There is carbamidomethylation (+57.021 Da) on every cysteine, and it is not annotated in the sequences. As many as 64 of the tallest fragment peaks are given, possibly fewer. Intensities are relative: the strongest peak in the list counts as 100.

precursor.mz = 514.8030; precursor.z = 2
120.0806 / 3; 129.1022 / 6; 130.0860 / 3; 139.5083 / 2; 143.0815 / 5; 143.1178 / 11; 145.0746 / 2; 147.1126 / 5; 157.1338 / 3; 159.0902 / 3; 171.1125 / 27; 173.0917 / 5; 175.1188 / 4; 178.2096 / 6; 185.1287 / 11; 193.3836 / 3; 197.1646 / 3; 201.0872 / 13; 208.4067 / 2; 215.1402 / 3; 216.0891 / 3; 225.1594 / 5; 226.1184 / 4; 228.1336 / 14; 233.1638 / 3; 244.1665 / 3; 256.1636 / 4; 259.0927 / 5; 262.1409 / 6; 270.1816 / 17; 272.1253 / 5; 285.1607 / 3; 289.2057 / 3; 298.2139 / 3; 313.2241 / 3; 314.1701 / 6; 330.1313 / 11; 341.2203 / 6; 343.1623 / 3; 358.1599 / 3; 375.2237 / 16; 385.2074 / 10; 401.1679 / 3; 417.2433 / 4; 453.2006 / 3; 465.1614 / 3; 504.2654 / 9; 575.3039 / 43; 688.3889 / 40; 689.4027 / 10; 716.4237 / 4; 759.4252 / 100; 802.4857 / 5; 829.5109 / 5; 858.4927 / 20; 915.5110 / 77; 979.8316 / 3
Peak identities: {"129.1022": "y(1)-H2O", "130.0860": "y(1)-NH3", "143.1178": "a(2)", "147.1126": "y(1)", "157.1338": "int AL-CO", "171.1125": "b(2)", "173.0917": "int AE-CO", "185.1287": "int AL", "201.0872": "int AE", "228.1336": "int GVA", "256.1636": "int ALA", "262.1409": "y(2)", "270.1816": "b(3)", "313.2241": "a(4)", "314.1701": "int LAE", "341.2203": "b(4)", "358.1599": "int ELD", "375.2237": "y(3)", "385.2074": "int ALAE", "504.2654": "y(4)", "575.3039": "y(5)", "688.3889": "y(6)", "759.4252": "y(7)", "858.4927": "y(8)", "915.5110": "y(9)"}
Top hit: LGVALAELDK
Confidence: secure, 99%
PTMs: none
Molecular formula: C46H81N11O15
Calculated monoisotopic mass: 1027.5914 Da
Explained intensity: 78%
Backbone bonds with an ion: 9 of 9
Neutral mass: 1027.591 Da
Order not fixed by the main ion series: none

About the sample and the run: Species in the dataset: Spodoptera frugiperda and Trichoplusia ni. Experimental condition: strain: High Five; material: cells; extract: tryptic peptides, high pH reversed-phase prefractionated; method: MaxQuant Andromeda peak list, HCD FTMS. Digested with trypsin. Multiply charged fragments may be listed at their singly charged m/z, since the data were charge-deconvoluted.